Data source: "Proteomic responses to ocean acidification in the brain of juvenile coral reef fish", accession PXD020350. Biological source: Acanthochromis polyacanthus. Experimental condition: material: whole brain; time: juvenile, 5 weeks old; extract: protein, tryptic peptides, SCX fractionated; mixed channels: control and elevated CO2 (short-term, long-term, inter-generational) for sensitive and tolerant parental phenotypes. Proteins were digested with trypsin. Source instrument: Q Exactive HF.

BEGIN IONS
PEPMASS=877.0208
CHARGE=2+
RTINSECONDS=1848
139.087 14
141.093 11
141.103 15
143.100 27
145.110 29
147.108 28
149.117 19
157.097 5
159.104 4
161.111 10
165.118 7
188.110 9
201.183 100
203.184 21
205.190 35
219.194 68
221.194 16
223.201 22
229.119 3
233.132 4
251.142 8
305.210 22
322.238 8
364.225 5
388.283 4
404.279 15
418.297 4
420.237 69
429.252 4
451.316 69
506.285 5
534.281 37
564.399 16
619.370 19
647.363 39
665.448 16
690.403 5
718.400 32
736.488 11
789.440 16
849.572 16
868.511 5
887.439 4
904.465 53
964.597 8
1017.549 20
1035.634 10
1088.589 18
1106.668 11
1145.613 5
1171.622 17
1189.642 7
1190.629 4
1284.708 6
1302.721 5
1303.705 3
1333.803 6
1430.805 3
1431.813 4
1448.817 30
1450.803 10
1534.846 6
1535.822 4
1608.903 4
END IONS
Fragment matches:
| m/z | ion |
|---|---|
| 229.119 | DL internal |
| 305.210 | whole tag |
| 420.237 | b1 |
| 451.316 | y1 |
| 506.285 | a2 |
| 534.281 | b2 |
| 564.399 | y2 |
| 619.370 | a3 |
| 647.363 | b3 |
| 665.448 | y3 |
| 690.403 | a4 |
| 718.400 | b4 |
| 736.488 | y4 |
| 789.440 | b5 |
| 849.572 | y5 |
| 868.511 | parent-NH3++ |
| 887.439 | b6-NH3 |
| 904.465 | b6 |
| 964.597 | y6 |
| 1017.549 | b7 |
| 1035.634 | y7 |
| 1088.589 | b8 |
| 1106.668 | y8 |
| 1171.622 | b9-H2O |
| 1189.642 | b9 |
| 1284.708 | b10-H2O |
| 1302.721 | b10 |
| 1333.803 | y10 |
Peptide matches:
1. (+304.21)-DNLAADLATLK(+304.21) (prob. 0.99)
Modifications: an iTRAQ 8-plex tag on the N-terminus and an iTRAQ 8-plex tag on K11; Bond coverage: 10 of 10; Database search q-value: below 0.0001; Observed mass: 1752.027 Da; Order not shown by the fragments: none